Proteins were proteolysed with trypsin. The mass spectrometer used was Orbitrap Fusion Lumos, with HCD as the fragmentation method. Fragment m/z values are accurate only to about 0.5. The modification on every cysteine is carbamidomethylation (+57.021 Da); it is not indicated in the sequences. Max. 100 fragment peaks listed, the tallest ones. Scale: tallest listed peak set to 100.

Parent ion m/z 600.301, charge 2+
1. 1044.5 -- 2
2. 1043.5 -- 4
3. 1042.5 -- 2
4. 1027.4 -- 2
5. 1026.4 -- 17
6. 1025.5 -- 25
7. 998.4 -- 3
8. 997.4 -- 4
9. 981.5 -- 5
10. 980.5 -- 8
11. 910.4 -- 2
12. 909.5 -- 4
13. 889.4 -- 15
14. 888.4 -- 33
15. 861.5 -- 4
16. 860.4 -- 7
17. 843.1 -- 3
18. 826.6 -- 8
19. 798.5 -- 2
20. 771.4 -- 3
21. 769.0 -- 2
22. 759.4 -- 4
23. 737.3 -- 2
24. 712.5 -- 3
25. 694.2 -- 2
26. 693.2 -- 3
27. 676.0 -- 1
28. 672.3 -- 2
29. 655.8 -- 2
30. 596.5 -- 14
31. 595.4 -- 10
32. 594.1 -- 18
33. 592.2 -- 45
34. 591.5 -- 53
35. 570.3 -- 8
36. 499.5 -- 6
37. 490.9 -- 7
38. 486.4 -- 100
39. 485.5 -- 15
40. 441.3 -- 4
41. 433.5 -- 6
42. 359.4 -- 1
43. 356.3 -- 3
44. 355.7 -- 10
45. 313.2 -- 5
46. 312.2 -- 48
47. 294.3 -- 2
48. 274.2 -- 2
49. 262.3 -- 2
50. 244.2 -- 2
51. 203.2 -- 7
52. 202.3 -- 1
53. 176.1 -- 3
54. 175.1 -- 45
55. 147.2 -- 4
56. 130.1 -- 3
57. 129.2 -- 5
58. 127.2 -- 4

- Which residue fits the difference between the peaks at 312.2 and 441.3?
  Gap: 129.1 | Match: glutamate (E) | Residue mass: 129.0

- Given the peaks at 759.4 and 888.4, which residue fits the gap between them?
  Peak-to-peak difference 129.0; matches glutamate (E), residue mass 129.0.

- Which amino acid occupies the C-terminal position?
  R, arginine.

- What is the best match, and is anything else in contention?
  AMASELREHR
Estimated confidence: 0.99

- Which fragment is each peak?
  y1 or a2 (175.1), b2 (203.2), b3 (274.2), y2 (312.2), y5²⁺ (355.7), y3 (441.3), y8²⁺ (499.5), precursor-H2O²⁺ (591.5), precursor-NH3²⁺ (592.2), b7 (759.4), a8 (860.4), b8 (888.4), b8 iso1 (889.4), y7-NH3 (909.5), y7-NH3 iso1 (910.4), y8-NH3 (980.5), y8-NH3 iso1 (981.5), b9 (1025.5), b9 iso1 (1026.4)